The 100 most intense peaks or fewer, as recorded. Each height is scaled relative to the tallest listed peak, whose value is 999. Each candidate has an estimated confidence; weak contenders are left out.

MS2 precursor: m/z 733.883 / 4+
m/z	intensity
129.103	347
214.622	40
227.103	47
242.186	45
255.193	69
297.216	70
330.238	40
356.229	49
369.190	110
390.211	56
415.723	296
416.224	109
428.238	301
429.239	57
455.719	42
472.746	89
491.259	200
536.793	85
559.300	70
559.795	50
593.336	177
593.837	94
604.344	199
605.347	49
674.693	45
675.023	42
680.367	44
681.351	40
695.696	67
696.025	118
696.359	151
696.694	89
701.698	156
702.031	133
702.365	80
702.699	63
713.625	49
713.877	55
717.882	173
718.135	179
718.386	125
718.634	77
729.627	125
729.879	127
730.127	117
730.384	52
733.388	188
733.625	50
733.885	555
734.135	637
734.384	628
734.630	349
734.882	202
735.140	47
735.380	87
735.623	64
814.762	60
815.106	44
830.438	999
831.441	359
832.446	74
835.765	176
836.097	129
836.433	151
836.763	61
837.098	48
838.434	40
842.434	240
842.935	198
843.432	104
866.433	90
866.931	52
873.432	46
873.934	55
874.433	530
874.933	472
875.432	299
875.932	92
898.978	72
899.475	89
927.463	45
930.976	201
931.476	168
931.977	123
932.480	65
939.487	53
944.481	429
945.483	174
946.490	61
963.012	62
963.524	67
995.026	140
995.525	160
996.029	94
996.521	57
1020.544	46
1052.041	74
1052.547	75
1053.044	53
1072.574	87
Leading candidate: RRDPPNGPNLPM[Oxidation]ATVDIKNPEITTNR (very high)
Modifications: oxidation on M12; Theoretical neutral mass: 2931.4985 Da; Explained intensity: 78%; Bond coverage: 10 of 25; Organism: Homo sapiens; Residues the ladder does not order: R1-D3, P4-L10, P11-M12, A13-D16, P20-E21, T24-R26
Annotation:
830.438: y7
734.135: parent 4+ M+1
734.384: parent 4+ M+2
733.885: parent 4+
874.433: b16 2+
874.933: b16 2+ M+1
944.481: y8
831.441: y7 M+1
734.630: parent 4+ M+3
428.238: b3
875.432: b16 2+ M+2
415.723: y7 2+
930.976: b17 2+
491.259: y4
604.344: y5
718.135: parent-CH4SO 4+ M+1
593.336: y10 2+
835.765: y23 3+
945.483: y8 M+1
717.882: parent-CH4SO 4+
931.476: b17 2+ M+1
995.525: b18 2+ M+1
701.698: b19 3+
836.433: y23 3+ M+2
995.026: b18 2+
702.031: b19 3+ M+1
836.097: y23 3+ M+1
729.879: parent-NH3 4+ M+1
718.386: parent-CH4SO 4+ M+2
729.627: parent-NH3 4+
931.977: b17 2+ M+2
730.127: parent-NH3 4+ M+2
369.190: int. RDP
416.224: y7 2+ M+1
593.837: y10 2+ M+1
996.029: b18 2+ M+2
875.932: b16 2+ M+3
899.475: y16-H2O 2+
472.746: y8 2+
1072.574: y9
536.793: y9 2+
702.365: b19 3+ M+2
718.634: parent-CH4SO 4+ M+3
1052.547: b19 2+ M+1
832.446: y7 M+2
1052.041: b19 2+
559.300: b10 2+
932.480: b17 2+ M+3
702.699: b19 3+ M+3
836.763: y23 3+ M+3
946.490: y8 M+2
814.762: b22 3+
429.239: int. TVDI
390.211: y3
1053.044: b19 2+ M+2
730.384: parent-NH3 4+ M+3
605.347: y5 M+1
356.229: int. IKN
227.103: int. PE
873.432: b8-NH3
242.186: int. IK
927.463: y8-NH3
681.351: b12 2+
214.622: b3 2+

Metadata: Sample origin: Homo sapiens. The sample was digested using trypsin. Fragmented using HCD.